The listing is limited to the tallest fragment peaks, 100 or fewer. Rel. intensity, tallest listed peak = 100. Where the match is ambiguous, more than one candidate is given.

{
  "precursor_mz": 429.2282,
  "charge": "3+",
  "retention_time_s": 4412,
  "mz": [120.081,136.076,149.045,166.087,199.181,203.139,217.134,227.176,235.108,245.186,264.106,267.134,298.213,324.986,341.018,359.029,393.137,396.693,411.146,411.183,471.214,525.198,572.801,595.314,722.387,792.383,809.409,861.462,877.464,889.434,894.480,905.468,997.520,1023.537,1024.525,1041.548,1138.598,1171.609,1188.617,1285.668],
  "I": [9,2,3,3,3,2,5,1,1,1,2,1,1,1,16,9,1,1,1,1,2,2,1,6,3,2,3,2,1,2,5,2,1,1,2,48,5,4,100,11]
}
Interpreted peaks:
m/z 166.087: y1
m/z 267.134: y2
m/z 722.387: y6
m/z 1041.548: y8
m/z 1188.617: y9
m/z 861.462: y7-NH3
m/z 1023.537: y8-H2O
m/z 1024.525: y8-NH3
m/z 889.434: b7-NH3
m/z 217.134: a2
m/z 1285.668: precursor
m/z 120.081: F immonium
m/z 136.076: Y immonium
Top candidate: PFYRGERITF - confident
Formula: C61H88N16O15; Calculated mass: 1284.6615 Da; Mass error: +1.0 ppm; Intensity explained: 70%; Bonds covered: 5 of 9; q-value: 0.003; Neutral mass: 1284.663 Da; Residues the ladder does not order: Y3-R4, G5-I8

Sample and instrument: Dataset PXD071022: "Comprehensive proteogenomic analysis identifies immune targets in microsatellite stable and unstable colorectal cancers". The material is from Homo sapiens. Sample details: material: primary tumor tissue (sigmoid colon); clinical group: colon adenocarcinoma; extract: HLA class I peptides (W6/32 immunoprecipitation). A protease was not used on the sample before the peptides were measured. Analysis was carried out on Orbitrap Ascend.